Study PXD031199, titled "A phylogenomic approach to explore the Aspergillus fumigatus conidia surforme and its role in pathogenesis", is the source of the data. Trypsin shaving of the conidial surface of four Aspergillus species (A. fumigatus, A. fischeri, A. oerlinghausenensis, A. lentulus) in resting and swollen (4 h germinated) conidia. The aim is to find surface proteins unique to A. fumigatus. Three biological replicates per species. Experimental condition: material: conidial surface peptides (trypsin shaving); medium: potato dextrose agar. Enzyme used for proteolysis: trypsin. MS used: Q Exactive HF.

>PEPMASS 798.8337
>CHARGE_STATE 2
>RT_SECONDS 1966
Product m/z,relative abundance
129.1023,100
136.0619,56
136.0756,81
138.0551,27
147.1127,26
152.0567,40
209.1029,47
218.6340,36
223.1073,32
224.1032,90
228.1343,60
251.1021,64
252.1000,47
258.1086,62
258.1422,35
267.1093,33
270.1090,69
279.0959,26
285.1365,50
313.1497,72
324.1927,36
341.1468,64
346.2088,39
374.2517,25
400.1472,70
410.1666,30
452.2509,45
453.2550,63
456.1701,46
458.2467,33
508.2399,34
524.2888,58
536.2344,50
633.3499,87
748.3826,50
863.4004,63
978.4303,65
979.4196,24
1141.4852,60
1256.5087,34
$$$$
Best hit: [Gln->pyro-Glu]-QSAADYDDDMQRAK
Reliability: 99%
Formula: C64H97N19O27S; Theoretical neutral mass: 1595.6522 Da; Explained intensity: 47%; Bonds covered: 9 of 13; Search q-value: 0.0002; Order not fixed by the main ion series: Q1-A3, M10-Q11, R12-A13
Assignments:
y1 147.1127
y3 374.2517
y5 633.3499
y6 748.3826
y7 863.4004
y8 978.4303
y9 1141.4852
y10 1256.5087
b3 270.1090
b4 341.1468
b5 456.1701
y1-H2O 129.1023
b3-H2O 252.1000
a4 313.1497
int. AAD 258.1086
immonium Y 136.0756